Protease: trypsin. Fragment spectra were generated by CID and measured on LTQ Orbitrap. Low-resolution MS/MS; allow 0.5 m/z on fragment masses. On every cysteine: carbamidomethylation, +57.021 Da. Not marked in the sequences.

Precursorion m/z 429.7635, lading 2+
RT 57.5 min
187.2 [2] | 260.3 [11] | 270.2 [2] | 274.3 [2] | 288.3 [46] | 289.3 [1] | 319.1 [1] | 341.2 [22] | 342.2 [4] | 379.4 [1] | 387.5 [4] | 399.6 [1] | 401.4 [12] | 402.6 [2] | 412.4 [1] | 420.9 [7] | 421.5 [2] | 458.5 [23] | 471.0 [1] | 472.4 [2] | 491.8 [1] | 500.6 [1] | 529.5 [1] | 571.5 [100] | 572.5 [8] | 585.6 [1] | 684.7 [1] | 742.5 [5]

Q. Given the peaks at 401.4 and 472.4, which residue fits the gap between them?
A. The match is alanine (A): gap 71.0, residue mass 71.0.

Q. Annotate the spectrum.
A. y5 = 571.5; b2 = 288.3; y4 = 458.5; b3 = 401.4; a2 = 260.3; y5 iso1 = 572.5; precursor-H2O++ = 420.9; y3 = 387.5; y2 = 274.3; b3 iso1 = 402.6; b4 = 472.4

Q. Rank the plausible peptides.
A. TWLALVR 0.90

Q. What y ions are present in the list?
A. y2, y3, y4 and y5.

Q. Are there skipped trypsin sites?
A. Missed sites: 0.

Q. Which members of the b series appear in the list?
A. b2, b3 and b4.

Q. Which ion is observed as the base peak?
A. The ion observed at m/z 571.5 is y5. It represents the last 5 residues (LALVR), charge 1+.